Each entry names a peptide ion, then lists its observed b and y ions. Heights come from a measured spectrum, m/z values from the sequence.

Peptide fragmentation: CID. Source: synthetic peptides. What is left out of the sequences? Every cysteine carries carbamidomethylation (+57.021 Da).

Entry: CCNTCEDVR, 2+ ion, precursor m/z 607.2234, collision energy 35
175.119 60 y1
274.187 999 y2
321.069 300 b2
389.214 170 y3
390.171 30 y6²⁺
435.112 90 b3
518.257 190 y4
527.208 100 y8²⁺
536.159 180 b4
678.288 400 y5
696.190 20 b5
779.335 370 y6
825.232 60 b6
893.378 659 y7
940.259 609 b7
1039.328 100 b8

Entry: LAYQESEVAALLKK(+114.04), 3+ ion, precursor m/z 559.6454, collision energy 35
185.128 100 b2
261.156 170 y1
308.213 70 y4²⁺
343.732 110 y5²⁺
348.192 40 b3
379.250 130 y6²⁺
389.251 400 y2
428.784 80 y7²⁺
476.250 50 b4
493.306 30 y8²⁺
502.335 909 y3
536.822 90 y9²⁺
601.343 110 y10²⁺
605.293 70 b5
615.419 539 y4
665.372 210 y11²⁺
686.456 490 y5
692.325 10 b6
708.890 20 b13²⁺
746.904 999 y12²⁺
757.493 210 y6
782.422 509 y13²⁺
821.368 220 b7
856.561 20 y7
920.436 210 b8
991.473 120 b9
1062.510 250 b10
1175.594 50 b11
1288.678 40 b12

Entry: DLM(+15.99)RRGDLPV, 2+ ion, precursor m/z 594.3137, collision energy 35
215.139 130 y2
328.223 100 y3
344.682 10 b5²⁺
373.192 90 b6²⁺
430.706 999 b7²⁺
480.258 10 y8²⁺
487.248 190 b8²⁺
532.255 30 b4
535.774 50 b9²⁺
536.800 939 y9²⁺
860.404 50 b7
973.488 10 b8

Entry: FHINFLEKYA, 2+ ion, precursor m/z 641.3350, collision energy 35
253.118 80 y2
285.135 270 b2
330.169 20 b5²⁺
381.213 110 y3
386.711 30 b6²⁺
398.219 160 b3
442.729 10 y7²⁺
451.232 40 b7²⁺
499.271 30 y8²⁺
510.256 390 y4
512.262 90 b4
515.279 60 b8²⁺
567.801 330 y9²⁺
596.811 999 b9²⁺
623.340 889 y5
659.330 50 b5
770.408 50 y6
772.414 120 b6
884.451 190 y7
901.457 300 b7
997.535 290 y8
1029.552 260 b8

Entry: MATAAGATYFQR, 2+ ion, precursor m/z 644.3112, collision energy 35
203.085 20 b2
303.178 50 y2
304.133 50 b3
375.170 50 b4
446.207 230 b5
450.246 210 y3
457.230 10 y8²⁺
503.228 60 b6
543.272 180 y10²⁺
574.265 140 b7
578.791 20 y11²⁺
613.309 340 y4
675.313 90 b8
714.357 450 y5
785.394 220 y6
838.376 60 b9
842.416 999 y7
913.453 420 y8
984.490 120 y9
985.445 90 b10
1085.537 90 y10
1113.503 60 b11

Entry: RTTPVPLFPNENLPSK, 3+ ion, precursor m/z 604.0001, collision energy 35
326.692 180 b6²⁺
331.198 210 y3
359.204 20 b3
383.235 150 b7²⁺
444.282 20 y4
449.735 999 y8²⁺
456.257 559 b4
505.295 50 b9²⁺
523.269 400 y9²⁺
555.325 320 b5
558.325 20 y5
562.317 20 b10²⁺
626.838 30 b11²⁺
628.338 420 y11²⁺
683.859 20 b12²⁺
687.367 10 y6
726.398 10 y13²⁺
740.401 599 b13²⁺
765.462 440 b7
788.928 30 b14²⁺
801.410 40 y7
832.444 30 b15²⁺
898.463 739 y8
912.530 539 b8
1045.531 90 y9

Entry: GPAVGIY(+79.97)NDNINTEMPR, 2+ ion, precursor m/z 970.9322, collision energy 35
272.172 40 y2
325.187 190 b4
382.208 80 b5
403.212 539 y3
495.293 170 b6
532.255 250 y4
633.302 410 y5
723.790 60 y11²⁺
738.322 140 b7
747.345 999 y6
780.332 80 y12²⁺
808.842 190 y13²⁺
852.365 90 b8
858.377 849 y14²⁺
860.429 350 y7
893.895 140 y15²⁺
942.422 90 y16²⁺
974.472 40 y8
1081.435 50 b10
1089.499 230 y9
1194.519 240 b11
1203.542 330 y10
1308.562 130 b12
1409.610 70 b13
1446.572 699 y11
1538.652 120 b14
1559.656 150 y12
1616.677 809 y13
1669.693 100 b15
1715.746 10 y14
1766.745 20 b16
1786.783 60 y15

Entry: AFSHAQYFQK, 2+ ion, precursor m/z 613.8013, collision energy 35
219.113 30 b2
257.624 60 b5²⁺
275.171 30 y2
306.145 30 b3
422.240 120 y3
443.204 100 b4
461.233 470 y7²⁺
476.719 30 b8²⁺
504.749 999 y8²⁺
514.241 180 b5
540.749 20 b9²⁺
578.283 140 y9²⁺
585.303 220 y4
642.299 130 b6
713.362 250 y5
784.399 539 y6
805.363 200 b7
921.458 150 y7
952.431 190 b8
1008.490 230 y8
1080.490 220 b9

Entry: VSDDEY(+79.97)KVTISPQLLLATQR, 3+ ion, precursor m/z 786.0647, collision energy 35
302.135 60 b3
303.178 70 y2
351.219 10 y6²⁺
404.225 390 y3
417.162 30 b4
459.168 10 b7²⁺
471.790 60 y8²⁺
475.262 719 y4
508.702 70 b8²⁺
520.317 999 y9²⁺
546.204 90 b5
559.226 110 b9²⁺
563.833 719 y10²⁺
588.346 569 y5
615.768 140 b10²⁺
620.375 160 y11²⁺
659.284 270 b11²⁺
670.898 90 y12²⁺
701.430 559 y6
707.811 110 b12²⁺
720.433 180 y13²⁺
771.840 330 b13²⁺
789.234 20 b6
814.515 350 y7
828.382 350 b14²⁺
884.924 370 b15²⁺
905.995 140 y15²⁺
917.329 80 b7
941.466 250 b16²⁺
942.573 220 y8
970.516 110 y16²⁺
976.984 180 b17²⁺
1016.397 120 b8
1028.030 140 y17²⁺
1039.626 689 y9
1085.543 240 y18²⁺
1091.538 80 b19²⁺
1117.445 230 b9
1126.658 599 y10
1129.059 190 y19²⁺
1230.529 649 b10
1239.742 30 y11
1317.561 440 b11
1340.790 20 y12
1567.953 10 y14

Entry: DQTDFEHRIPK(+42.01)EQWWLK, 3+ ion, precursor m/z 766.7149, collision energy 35
244.093 70 b2
260.197 60 y2
316.681 20 y4²⁺
345.140 60 b3
437.172 10 b7²⁺
445.232 60 y6²⁺
446.276 60 y3
460.167 60 b4
515.223 110 b8²⁺
530.285 40 y7²⁺
571.765 120 b9²⁺
578.811 290 y8²⁺
607.236 70 b5
620.291 100 b10²⁺
632.355 120 y4
635.353 90 y9²⁺
705.344 110 b11²⁺
713.404 270 y10²⁺
736.278 240 b6
760.414 30 y5
781.933 200 y11²⁺
833.895 100 b13²⁺
846.454 170 y12²⁺
873.337 90 b7
889.457 100 y6
919.989 470 y13²⁺
926.934 150 b14²⁺
977.502 579 y14²⁺
1019.974 240 b15²⁺
1028.026 999 y15²⁺
1029.438 130 b8
1059.562 60 y7
1076.516 190 b16²⁺
1142.522 110 b9
1156.615 190 y8
1269.699 50 y9

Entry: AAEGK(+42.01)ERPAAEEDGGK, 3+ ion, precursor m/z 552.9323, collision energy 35
261.156 20 y3
272.124 40 b3
392.701 190 b7²⁺
437.201 210 y9²⁺
441.227 10 b8²⁺
476.746 20 b9²⁺
499.251 460 b5
505.225 320 y5
512.265 10 b10²⁺
515.252 100 y10²⁺
579.773 300 y11²⁺
628.294 20 b6
634.268 30 y6
664.826 90 y12²⁺
693.336 709 y13²⁺
698.821 30 b13²⁺
705.305 40 y7
757.858 999 y14²⁺
776.342 20 y8
784.395 80 b7
793.376 50 y15²⁺
873.395 150 y9